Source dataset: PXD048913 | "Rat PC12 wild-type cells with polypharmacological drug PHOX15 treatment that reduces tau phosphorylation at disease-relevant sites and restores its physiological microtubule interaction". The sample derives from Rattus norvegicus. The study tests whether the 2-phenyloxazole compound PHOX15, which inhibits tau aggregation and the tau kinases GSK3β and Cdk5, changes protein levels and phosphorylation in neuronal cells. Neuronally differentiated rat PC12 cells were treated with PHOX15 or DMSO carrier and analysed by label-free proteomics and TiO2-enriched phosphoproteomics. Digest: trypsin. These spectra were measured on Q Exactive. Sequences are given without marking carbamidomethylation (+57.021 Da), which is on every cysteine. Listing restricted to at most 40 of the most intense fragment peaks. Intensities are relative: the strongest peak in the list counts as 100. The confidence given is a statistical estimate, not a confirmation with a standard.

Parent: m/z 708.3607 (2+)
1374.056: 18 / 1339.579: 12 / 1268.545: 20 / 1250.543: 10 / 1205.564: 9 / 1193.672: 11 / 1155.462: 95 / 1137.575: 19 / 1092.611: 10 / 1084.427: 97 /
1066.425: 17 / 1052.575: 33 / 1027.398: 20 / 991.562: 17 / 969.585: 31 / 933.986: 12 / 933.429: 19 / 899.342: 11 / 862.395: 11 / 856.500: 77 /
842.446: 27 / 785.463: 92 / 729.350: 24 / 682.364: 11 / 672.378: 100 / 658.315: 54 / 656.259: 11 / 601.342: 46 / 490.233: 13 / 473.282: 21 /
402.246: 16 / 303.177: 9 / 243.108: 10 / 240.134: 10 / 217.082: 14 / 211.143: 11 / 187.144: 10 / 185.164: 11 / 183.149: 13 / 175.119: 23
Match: SEFPILAPGGGGGEK
How sure: 90%
Modified residues: none | Calculated mass: 1414.7092 Da | Precursor mass error: -1.7 ppm | Backbone bonds with an ion: 4 of 14 | Protein: A-kinase anchor protein 1, mitochondrial (Akap1, O88884) | Protein positions: 220-234 | Measured neutral mass: 1414.707 Da
Explained peaks:
1374.056: 18 none / 1339.579: 12 none / 1268.545: 20 none / 1250.543: 10 none / 1205.564: 9 none / 1193.672: 11 none / 1155.462: 95 none / 1137.575: 19 none / 1092.611: 10 none / 1084.427: 97 none /
1066.425: 17 none / 1052.575: 33 y12 / 1027.398: 20 none / 991.562: 17 none / 969.585: 31 none / 933.986: 12 none / 933.429: 19 none / 899.342: 11 none / 862.395: 11 none / 856.500: 77 none /
842.446: 27 none / 785.463: 92 none / 729.350: 24 y9 / 682.364: 11 none / 672.378: 100 none / 658.315: 54 y8 / 656.259: 11 none / 601.342: 46 none / 490.233: 13 none / 473.282: 21 none /
402.246: 16 none / 303.177: 9 none / 243.108: 10 none / 240.134: 10 none / 217.082: 14 b2 / 211.143: 11 none / 187.144: 10 none / 185.164: 11 none / 183.149: 13 none / 175.119: 23 none
Probably mixed in: CTHWAEGGQGALALAQAVQR [z=3] - 175.119 [y1] | 303.177 [y2] | 402.246 [y3] | 473.282 [y4] | 601.342 [y5] | 656.259 [b5] | 672.378 [y6] | 785.463 [y7] | 856.500 [y8] | 899.342 [b8] | 969.585 [y9] | 1084.427 [b10] | 1155.462 [b11] | 1268.545 [b12] | 1339.579 [b13]